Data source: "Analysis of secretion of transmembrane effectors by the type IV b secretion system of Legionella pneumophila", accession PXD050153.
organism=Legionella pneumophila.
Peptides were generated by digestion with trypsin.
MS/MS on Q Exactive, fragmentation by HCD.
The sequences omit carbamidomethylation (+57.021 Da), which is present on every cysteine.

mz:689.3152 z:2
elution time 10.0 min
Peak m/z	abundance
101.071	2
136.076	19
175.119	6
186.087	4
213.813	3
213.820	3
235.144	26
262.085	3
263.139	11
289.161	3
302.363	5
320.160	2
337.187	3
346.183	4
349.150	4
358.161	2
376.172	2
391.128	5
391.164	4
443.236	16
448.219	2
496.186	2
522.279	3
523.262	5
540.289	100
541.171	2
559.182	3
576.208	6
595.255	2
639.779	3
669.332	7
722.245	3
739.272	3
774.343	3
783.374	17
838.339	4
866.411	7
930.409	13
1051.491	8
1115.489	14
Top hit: VYGQM[+15.9949]NEPPGNR
Conf.: 99%
Also possible: none found
Modifications: oxidation on M5
Elemental formula: C57H88N18O20S
Calculated monoisotopic mass: 1376.6143 Da
Error: +1.1 ppm
Bond coverage: 11 of 11
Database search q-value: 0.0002
Source protein: ATP synthase subunit beta (atpD, Q5ZRA1)
Position in protein: 204-215
Specificity: one end was not made by the enzyme
Order not shown by the fragments: none
Peak labels: Q immonium 101.071; Y immonium 136.076; y1 175.119; internal GQ 186.087; a2 235.144; internal M[+15.9949]N 262.085; b2 263.139; y2 289.161; b3 320.160; y3 346.183; internal YGQ 349.150; internal M[+15.9949]NE 391.128; y4 443.236; b4 448.219; internal YGQM[+15.9949] 496.186; y5-NH3 523.262; y5 540.289; b5 595.255; y11++ 639.779; y6 669.332; b7-CH4SO 774.343; y7 783.374; b7 838.339; y8-CH4SO 866.411; y8 930.409; y10-CH4SO 1051.491; y10 1115.489